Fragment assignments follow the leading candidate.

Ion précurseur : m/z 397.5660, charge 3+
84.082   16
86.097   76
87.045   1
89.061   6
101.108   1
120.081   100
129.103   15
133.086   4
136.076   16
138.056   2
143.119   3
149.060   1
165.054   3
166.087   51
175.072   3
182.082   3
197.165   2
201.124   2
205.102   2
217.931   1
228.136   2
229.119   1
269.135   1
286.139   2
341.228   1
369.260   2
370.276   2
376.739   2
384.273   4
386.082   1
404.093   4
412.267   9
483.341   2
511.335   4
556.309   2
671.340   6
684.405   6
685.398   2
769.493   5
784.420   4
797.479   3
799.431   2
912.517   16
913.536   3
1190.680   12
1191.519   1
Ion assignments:
166.087	y1
684.405	b7
912.517	b9
101.108	a1
1190.680	precursor
201.124	ID-28 internal
228.136	GGI internal
229.119	ID internal
286.139	GID internal
84.082	imm K-17
86.097	imm L/I
120.081	imm F
Peptide candidates: {"KIKEAGGIDLF": "99%"}
Matched intensity: 70%
Bond coverage: 3 of 10
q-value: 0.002
From protein: Glucosamine-6-phosphate deaminase 2 (GNPDA2, Q8TDQ7)
Protein positions: 124-134

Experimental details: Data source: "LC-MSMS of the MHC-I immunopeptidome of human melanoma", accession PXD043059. Sample: Homo sapiens. Experimental condition: extract: MHC class I immunoprecipitated peptides. A protease was not used on the sample before the peptides were measured. The instrument in this experiment was orbitrap.